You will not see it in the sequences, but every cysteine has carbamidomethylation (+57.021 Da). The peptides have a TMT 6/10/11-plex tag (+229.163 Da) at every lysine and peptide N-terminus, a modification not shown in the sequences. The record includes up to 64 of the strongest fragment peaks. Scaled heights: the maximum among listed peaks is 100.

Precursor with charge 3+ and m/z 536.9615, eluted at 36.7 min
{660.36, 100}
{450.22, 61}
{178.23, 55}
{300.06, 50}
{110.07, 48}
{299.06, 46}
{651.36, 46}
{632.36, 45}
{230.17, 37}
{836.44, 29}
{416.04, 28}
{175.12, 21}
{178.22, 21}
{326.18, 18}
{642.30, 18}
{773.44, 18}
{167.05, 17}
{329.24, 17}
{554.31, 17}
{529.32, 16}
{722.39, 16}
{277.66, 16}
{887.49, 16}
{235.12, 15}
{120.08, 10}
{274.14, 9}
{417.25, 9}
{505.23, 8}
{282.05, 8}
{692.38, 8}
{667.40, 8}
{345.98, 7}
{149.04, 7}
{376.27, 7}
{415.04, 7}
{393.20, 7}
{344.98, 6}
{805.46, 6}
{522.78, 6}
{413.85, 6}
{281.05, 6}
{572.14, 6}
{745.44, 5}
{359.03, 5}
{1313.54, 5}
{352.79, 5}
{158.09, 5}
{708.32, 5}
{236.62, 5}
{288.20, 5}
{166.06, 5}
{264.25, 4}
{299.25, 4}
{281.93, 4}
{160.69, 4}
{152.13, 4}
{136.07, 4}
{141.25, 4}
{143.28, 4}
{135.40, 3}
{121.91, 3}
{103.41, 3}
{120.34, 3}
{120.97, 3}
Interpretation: M[Dioxidation]GPLINAPHLER 90%
Molecular formula: C67[13C]4H118N19[15N]O20S; Precursor mass error: -1.9 ppm; Share of listed intensity explained: 53%; Bond coverage: 9 of 11; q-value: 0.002; Protein: 4-trimethylaminobutyraldehyde dehydrogenase (Aldh9a1, Q9JLJ3); Protein's organism: Rattus norvegicus; Observed mass: 1607.863 Da; Order not shown by the fragments: P3-L4, L10-E11
Annotated peaks:
ion	m/z
immonium H	110.07
y_1-17	158.09
y_1	175.12
whole tag	230.17
int. PH	235.12
y_4^2+	277.66
y_5^2+	326.18
b_1	393.20
y_3	417.25
b_2	450.22
y_4	554.31
a_4	632.36
y_5	651.36
b_4	660.36
y_6	722.39
a_5	745.44
b_5	773.44
y_7	836.44
b_6	887.49

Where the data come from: Sample from Rattus norvegicus. Peptides were generated by digestion with trypsin. Acquisition: HCD on Q Exactive.